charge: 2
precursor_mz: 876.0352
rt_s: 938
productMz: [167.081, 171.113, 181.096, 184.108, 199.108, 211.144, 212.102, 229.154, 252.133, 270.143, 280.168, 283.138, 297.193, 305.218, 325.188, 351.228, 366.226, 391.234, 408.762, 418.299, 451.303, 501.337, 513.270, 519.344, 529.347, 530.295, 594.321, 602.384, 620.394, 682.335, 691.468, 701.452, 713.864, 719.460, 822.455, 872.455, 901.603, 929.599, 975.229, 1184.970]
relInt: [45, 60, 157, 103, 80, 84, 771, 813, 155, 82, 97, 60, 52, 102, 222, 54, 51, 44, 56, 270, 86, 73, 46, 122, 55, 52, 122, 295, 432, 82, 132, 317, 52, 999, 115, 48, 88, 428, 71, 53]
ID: [TMTpro]-ITTVPLPTAPNIPI (90%)
Modified residues: a TMTpro tag on the N-terminus
Calculated monoisotopic mass: 1750.0565 Da
Precursor error: -0.4 ppm
Explained intensity: 83%
Bond coverage: 6 of 13
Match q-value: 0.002
Source protein: Cytoplasmic dynein 1 heavy chain 1 (DYNC1H1, Q14204)
Specificity: one end was not made by the enzyme
Fragment assignments: int PT-28 171.113; int PT-18 181.096; int PN-28 184.108; int PT 199.108; y2-18 211.144; int PN 212.102; y2 229.154; int PTA-18 252.133; int PTA 270.143; int APN 283.138; int PNI 325.188; b1 418.299; b2-18 501.337; b2 519.344; int PTAPNI 594.321; b3-18 602.384; b3 620.394; a4 691.468; b4-18 701.452; b4 719.460; a6 901.603; b6 929.599

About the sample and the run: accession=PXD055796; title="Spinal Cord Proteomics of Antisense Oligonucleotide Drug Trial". This one is from Homo sapiens. Sample conditions: run type: fraction series; material: spinal cord tissue; extract: high-pH reversed-phase peptide fraction; fraction: 24. Protein digestion was performed with trypsin. Acquired on Orbitrap Astral with HCD.